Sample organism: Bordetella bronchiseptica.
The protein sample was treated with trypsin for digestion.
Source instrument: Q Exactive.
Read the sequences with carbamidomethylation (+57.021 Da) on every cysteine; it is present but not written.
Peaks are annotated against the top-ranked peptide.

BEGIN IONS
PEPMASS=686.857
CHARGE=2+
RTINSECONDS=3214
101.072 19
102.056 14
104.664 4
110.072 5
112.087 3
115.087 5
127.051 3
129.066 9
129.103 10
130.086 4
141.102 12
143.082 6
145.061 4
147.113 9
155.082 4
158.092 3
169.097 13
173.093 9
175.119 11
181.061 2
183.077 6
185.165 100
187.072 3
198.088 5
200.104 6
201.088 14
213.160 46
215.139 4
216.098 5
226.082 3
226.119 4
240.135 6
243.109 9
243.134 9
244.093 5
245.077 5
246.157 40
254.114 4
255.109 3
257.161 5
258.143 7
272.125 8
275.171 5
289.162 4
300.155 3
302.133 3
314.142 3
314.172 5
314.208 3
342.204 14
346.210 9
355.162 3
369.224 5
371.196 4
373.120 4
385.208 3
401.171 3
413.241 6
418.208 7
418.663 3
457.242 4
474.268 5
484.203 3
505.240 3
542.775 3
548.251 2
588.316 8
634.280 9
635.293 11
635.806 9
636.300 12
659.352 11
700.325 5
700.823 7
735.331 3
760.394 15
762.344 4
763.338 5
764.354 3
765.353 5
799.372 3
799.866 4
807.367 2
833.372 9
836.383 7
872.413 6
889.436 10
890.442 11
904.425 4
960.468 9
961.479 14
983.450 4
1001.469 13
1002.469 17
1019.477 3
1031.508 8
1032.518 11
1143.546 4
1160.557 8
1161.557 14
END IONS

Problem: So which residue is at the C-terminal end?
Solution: Lysine (K).

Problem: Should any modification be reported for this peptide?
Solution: No modifications to list.

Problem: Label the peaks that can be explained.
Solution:
- y(1)+, 147.113
- y(2)+, 275.171
- y(3)+, 346.210
- y(4)+, 474.268
- y(5)+, 588.316
- y(6)+, 659.352
- y(7)+, 760.394
- y(8)+, 889.436
- y(9)+, 960.468
- y(10)+, 1031.508
- y(11)+, 1160.557
- b(2)+, 213.160
- b(3)+, 342.204
- b(4)+, 413.241
- y(1)-H2O+, 129.103
- y(1)-NH3+, 130.086
- y(2)-H2O+, 257.161
- y(2)-NH3+, 258.143
- y(4)-NH3+, 457.242
- y(8)-NH3+, 872.413
- y(11)-NH3+, 1143.546
- a(2)+, 185.165
- a(3)+, 314.208
- int(EAA-H2O), 254.114
- int(EAA), 272.125
- int(AET), 302.133
- int(IEA), 314.172
- int(IEAA), 385.208
- imm(Q), 101.072
- imm(E), 102.056
- y(8)+ iso1, 890.442

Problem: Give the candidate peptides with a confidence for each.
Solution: VIEAAETANQAQK (confidence 99%)
Likely also present: ENM(+15.99)FTTESENR [z=2] - y(1)+ 175.119, b(2)+ 244.093, y(2)+ 289.162, y(3)+ 418.208, y(4)+ 505.240, y(5)+ 634.280, y(6)+ 735.331, y(8)+ 983.450